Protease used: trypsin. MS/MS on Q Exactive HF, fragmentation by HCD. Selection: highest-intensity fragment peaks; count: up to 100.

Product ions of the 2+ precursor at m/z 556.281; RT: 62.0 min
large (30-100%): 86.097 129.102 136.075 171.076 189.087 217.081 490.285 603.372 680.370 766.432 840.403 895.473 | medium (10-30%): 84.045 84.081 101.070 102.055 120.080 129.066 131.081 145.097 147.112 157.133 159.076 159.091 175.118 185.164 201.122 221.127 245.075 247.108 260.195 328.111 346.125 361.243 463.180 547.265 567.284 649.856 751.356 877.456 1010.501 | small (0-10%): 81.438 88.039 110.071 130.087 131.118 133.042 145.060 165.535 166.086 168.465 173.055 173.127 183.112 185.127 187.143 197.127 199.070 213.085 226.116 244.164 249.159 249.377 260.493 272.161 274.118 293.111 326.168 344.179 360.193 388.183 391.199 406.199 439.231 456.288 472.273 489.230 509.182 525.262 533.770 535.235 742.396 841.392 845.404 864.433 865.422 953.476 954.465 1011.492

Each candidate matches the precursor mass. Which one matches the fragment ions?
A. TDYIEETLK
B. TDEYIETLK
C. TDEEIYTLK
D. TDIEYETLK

B, TDEYIETLK.

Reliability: 99%
Fragment assignments: 86.097 -> imm. L/I, 217.081 -> b2, 895.473 -> y7, 189.087 -> a2, 766.432 -> y6, 603.372 -> y5, 129.102 -> y1-H2O, 490.285 -> y4, 136.075 -> imm. Y, 346.125 -> b3, 147.112 -> y1, 1010.501 -> y8, 361.243 -> y3, 84.045 -> imm. E-H2O, 102.055 -> imm. E, 84.081 -> imm. K-NH3, 547.265 -> p-H2O^2+, 877.456 -> y7-H2O, 328.111 -> b3-H2O, 245.075 -> int. DE, 260.195 -> y2, 472.273 -> y4-H2O, 130.087 -> y1-NH3, 199.070 -> b2-H2O, 326.168 -> int. IET-H2O, 88.039 -> imm. D, 509.182 -> b4, 293.111 -> int. EY, 439.231 -> y7-H2O^2+, 344.179 -> int. IET, 535.235 -> int. EYIE